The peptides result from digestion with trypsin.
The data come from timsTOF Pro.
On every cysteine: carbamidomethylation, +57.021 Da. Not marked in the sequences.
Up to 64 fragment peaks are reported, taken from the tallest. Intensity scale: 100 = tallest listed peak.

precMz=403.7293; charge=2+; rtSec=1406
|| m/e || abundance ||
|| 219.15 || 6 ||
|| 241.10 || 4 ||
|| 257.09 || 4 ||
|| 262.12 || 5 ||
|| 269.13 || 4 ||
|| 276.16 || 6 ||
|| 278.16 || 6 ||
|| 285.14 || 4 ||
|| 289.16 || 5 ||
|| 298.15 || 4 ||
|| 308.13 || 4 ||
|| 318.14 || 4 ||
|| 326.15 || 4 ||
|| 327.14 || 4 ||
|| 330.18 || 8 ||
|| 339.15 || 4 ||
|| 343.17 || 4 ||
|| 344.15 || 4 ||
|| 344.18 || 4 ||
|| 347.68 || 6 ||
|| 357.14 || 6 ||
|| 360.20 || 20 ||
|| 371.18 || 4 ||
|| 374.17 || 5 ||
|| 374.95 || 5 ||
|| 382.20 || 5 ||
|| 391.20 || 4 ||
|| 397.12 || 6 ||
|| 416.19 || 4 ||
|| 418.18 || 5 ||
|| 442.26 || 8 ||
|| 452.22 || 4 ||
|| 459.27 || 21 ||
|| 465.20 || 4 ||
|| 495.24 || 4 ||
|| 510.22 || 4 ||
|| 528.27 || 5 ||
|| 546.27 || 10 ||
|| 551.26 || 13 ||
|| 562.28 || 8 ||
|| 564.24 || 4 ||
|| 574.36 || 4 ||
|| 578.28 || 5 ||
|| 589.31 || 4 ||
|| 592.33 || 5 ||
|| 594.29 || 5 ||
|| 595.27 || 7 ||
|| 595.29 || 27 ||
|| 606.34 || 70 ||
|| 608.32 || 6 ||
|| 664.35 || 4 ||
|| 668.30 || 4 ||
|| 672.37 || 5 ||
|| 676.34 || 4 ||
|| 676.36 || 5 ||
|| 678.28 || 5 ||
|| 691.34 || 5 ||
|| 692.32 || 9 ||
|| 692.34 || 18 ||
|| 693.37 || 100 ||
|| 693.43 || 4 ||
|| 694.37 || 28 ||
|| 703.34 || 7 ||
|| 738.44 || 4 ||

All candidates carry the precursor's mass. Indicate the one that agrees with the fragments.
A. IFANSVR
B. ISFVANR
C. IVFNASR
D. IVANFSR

B, which is ISFVANR. Ion types: b and y; matched: 1 for A, 5 for B, 1 for C and 1 for D.

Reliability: almost certain
Peaks accounted for:
| m/z | ion |
|---|---|
| 289.16 | y2 |
| 360.20 | y3 |
| 459.27 | y4 |
| 606.34 | y5 |
| 693.37 | y6 |
| 589.31 | y5-17 |
| 676.34 | y6-17 |